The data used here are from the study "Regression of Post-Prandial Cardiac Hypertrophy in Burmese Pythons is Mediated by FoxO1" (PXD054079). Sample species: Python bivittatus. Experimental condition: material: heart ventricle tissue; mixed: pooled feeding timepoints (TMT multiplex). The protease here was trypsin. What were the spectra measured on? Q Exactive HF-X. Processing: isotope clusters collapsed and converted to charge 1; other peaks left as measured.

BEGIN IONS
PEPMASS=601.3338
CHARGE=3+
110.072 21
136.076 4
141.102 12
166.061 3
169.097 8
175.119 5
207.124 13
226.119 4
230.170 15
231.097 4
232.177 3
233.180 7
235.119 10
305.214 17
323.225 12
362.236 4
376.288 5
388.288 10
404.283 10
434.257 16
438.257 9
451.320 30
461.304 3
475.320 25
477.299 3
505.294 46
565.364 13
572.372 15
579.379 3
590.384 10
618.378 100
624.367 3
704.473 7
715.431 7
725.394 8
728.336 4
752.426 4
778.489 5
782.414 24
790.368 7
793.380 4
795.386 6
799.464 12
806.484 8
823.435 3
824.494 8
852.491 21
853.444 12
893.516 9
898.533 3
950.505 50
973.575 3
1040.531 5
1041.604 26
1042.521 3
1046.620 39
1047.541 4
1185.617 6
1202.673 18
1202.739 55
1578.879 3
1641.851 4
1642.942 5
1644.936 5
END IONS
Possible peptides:
  [TMTpro]-EALPHPAGC[Carbamidomethyl]NK[TMTpro] 0.99
Modified residues: a TMTpro tag on the N-terminus, carbamidomethylation on C9 and a TMTpro tag on K11 | Explained intensity: 53% | Backbone bonds with an ion: 10 of 10 | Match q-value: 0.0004 | Species: Python bivittatus | Neutral mass: 1800.980 Da
Peak identities: 451.320 [y1] | 565.364 [y2] | 725.394 [y3] | 782.414 [y4] | 853.444 [y5] | 950.505 [y6] | 434.257 [b1] | 505.294 [b2] | 618.378 [b3] | 715.431 [b4] | 852.491 [b5] | 477.299 [a2] | 590.384 [a3] | 824.494 [a5] | 141.102 [PA-28 internal] | 169.097 [PA internal] | 207.124 [PH-28 internal] | 226.119 [PAG internal] | 235.119 [PH internal] | 110.072 [immonium H] | 305.214 [whole tag]